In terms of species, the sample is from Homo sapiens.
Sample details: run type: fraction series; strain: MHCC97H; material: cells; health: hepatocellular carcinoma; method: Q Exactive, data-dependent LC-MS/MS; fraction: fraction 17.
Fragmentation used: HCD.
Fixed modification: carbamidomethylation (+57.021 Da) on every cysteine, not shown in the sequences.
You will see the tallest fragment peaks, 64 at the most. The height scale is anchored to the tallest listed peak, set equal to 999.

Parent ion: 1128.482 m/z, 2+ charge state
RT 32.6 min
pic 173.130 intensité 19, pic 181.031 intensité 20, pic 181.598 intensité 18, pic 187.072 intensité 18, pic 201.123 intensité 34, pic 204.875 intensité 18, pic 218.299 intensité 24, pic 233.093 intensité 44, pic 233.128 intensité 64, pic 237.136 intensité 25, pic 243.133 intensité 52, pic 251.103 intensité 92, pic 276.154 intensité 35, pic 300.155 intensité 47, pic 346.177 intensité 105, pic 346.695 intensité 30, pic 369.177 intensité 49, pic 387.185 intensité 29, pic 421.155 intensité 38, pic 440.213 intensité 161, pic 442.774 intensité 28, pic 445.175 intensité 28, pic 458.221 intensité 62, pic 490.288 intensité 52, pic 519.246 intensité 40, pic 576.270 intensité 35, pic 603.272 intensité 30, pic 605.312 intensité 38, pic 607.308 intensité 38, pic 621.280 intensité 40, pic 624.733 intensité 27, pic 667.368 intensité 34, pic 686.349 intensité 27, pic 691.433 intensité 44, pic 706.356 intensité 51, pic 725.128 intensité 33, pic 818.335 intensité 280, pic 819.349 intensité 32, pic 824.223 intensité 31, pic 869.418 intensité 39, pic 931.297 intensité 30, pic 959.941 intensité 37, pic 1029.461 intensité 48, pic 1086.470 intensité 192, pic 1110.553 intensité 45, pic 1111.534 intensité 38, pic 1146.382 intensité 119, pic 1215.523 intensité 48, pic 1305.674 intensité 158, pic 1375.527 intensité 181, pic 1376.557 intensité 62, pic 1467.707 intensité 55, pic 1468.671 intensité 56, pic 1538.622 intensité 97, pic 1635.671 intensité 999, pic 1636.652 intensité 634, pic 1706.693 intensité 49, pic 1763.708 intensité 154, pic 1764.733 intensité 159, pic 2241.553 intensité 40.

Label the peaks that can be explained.
173.130 int. SL-CO | 187.072 int. EG | 201.123 int. SL | 233.093 b2-H2O | 243.133 int. LE | 251.103 b2 | 276.154 y2 | 300.155 int. LEG | 346.177 b3-H2O | 387.185 int. SLEG | 421.155 int. PYC | 490.288 y4 | 603.272 b6-H2O | 605.312 y5 | 621.280 b6 | 706.356 y6 | 818.335 y13^2+ | 869.418 y7 | 1029.461 y8 | 1086.470 y9 | 1215.523 y10 | 1375.527 y11 | 1538.622 y12 | 1635.671 y13 | 1706.693 y14 | 1763.708 y15

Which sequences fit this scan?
{"YSLEGAPYCEGCYTDTLEK": "firm, 99%"}

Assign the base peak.
At m/z 1635.671: y13, corresponding to the last 13 residues (PYCEGCYTDTLEK), charge 1+.